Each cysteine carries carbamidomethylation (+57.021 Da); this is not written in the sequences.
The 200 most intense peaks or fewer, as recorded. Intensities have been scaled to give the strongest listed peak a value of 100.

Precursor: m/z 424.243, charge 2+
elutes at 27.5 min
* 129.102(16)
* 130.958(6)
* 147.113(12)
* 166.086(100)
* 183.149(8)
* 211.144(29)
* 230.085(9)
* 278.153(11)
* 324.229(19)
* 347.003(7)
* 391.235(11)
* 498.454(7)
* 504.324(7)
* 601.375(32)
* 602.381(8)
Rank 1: VM(ox)PLLMK, 0.99
Modified residues: oxidation on M2; Formula: C38H70N8O9S2; Calculated mass: 846.4707 Da; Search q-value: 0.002; Measured neutral mass: 846.471 Da
Assignments:
129.10	y1-18
147.11	y1
278.15	y2
324.23	int PLL
391.24	y3
504.32	y4
601.38	y5
602.38	y5 isotope

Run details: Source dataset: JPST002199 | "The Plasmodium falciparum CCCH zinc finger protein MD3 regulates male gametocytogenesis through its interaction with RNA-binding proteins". Experimental condition: organism: Plasmodium falciparum. The peptides result from digestion with trypsin. Ions fragmented via HCD.